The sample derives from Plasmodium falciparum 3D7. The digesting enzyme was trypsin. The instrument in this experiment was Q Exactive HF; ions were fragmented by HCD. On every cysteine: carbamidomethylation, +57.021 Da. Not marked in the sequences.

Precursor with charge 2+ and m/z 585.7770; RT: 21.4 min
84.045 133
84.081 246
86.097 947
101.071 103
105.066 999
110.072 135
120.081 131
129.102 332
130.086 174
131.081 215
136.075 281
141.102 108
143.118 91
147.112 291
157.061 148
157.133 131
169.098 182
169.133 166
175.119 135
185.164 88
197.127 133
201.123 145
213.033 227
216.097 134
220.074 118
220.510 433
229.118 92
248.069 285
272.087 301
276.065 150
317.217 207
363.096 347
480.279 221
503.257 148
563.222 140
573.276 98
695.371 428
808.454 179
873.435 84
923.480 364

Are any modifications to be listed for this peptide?
No, there is none to report.

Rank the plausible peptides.
SCDISQYGIK
ID confidence: almost certain

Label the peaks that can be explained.
84.05 [Q-NH3 immonium], 84.08 [K-NH3 immonium], 86.10 [L/I immonium], 101.07 [Q immonium], 129.10 [y1-H2O+], 130.09 [y1-NH3+], 136.08 [Y immonium], 147.11 [y1+], 201.12 [internal IS], 216.10 [internal SQ], 220.07 [a2+], 229.12 [internal DI], 248.07 [b2+], 276.07 [internal CD], 317.22 [y3+], 363.10 [b3+], 480.28 [y4+], 695.37 [y6+], 808.45 [y7+], 923.48 [y8+]

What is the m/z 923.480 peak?
m/z 923.480 represents y8+, namely the last 8 residues (DISQYGIK), charge 1+.

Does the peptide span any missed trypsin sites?
None were missed.